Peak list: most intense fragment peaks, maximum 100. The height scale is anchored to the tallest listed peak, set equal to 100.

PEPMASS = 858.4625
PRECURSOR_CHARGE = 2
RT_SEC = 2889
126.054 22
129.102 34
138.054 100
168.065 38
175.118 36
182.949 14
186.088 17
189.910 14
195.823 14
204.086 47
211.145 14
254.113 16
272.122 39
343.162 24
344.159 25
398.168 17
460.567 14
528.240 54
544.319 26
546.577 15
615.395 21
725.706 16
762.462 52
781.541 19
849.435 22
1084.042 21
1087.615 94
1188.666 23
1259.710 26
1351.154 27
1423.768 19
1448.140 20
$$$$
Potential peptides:
1. [+42.0106]-ATGANATPLDFPSKKR: near certain
Modified residues: acetylation on the N-terminus
Share of listed intensity explained: 49%
Bond coverage: 8 of 15
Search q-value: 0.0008
Order taken from the database: A1-G3, P8-D10, P12-K15
Peak labels:
m/z 175.118: y1
m/z 186.088: int(AN)
m/z 211.145: int(PL)
m/z 254.113: b3-18
m/z 272.122: b3
m/z 343.162: b4
m/z 528.240: b6
m/z 544.319: y9^2
m/z 615.395: y5
m/z 762.462: y6
m/z 849.435: p-18^2
m/z 1087.615: y9
m/z 1188.666: y10
m/z 1259.710: y11

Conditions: Sample origin: Mus musculus. Recorded for this sample: strain: C57BL/6; material: forebrain; time: postnatal day 0; genotype: Mettl14 conditional knockout (Nestin-Cre); treatment: Ythdf2 antibody pull-down; extract: co-immunoprecipitation, in-gel digest. The protease here was trypsin. Which instrument and fragmentation? Q Exactive Plus and HCD.